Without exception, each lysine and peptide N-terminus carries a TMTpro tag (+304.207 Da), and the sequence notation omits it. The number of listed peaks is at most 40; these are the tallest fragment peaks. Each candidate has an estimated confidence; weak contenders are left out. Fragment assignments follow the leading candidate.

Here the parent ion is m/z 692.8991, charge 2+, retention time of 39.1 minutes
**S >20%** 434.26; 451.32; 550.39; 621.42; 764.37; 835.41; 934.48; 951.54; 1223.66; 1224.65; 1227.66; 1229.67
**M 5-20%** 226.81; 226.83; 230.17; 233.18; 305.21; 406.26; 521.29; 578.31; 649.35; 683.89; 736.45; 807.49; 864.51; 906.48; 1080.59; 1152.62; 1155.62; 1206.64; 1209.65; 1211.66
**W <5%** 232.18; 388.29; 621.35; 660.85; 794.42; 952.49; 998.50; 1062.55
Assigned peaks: 451.32 (y1), 550.39 (y2), 621.42 (y3), 736.45 (y4), 807.49 (y5), 864.51 (y6), 951.54 (y7), 434.26 (b1), 521.29 (b2), 578.31 (b3), 649.35 (b4), 764.37 (b5), 835.41 (b6), 934.48 (b7), 406.26 (a1), 621.35 (a4), 906.48 (a7), 683.89 (parent-H2O 2+), 305.21 (cleaved tag)
ID: ESGADAVK 99%
Elemental formula: C47[13C]14H103N11[15N]4O20
Monoisotopic mass: 1383.7855 Da
Precursor error: -1.3 ppm
Bond coverage: 7 of 7
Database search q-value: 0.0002
Protein: Putative N-acetylneuraminic acid synthetase (neuB, Q6MMF1)
Protein positions: 28-35
Observed mass: 1383.784 Da
Stretches of unproven order: none

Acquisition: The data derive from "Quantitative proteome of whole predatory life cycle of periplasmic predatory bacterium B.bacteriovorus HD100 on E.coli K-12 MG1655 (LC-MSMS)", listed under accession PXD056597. The material is from Bdellovibrio bacteriovorus HD100. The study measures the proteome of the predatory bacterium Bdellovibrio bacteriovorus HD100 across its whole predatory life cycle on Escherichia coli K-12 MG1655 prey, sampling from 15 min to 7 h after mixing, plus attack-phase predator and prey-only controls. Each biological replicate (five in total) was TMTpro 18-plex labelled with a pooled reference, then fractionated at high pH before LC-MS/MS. Recorded for this sample: strain: HD100 and K-12 MG1655; material: cell pellet; genotype: wild type; medium: Ca/HEPES buffer. Enzymatic digestion was performed using trypsin. The instrument was Orbitrap Fusion Lumos.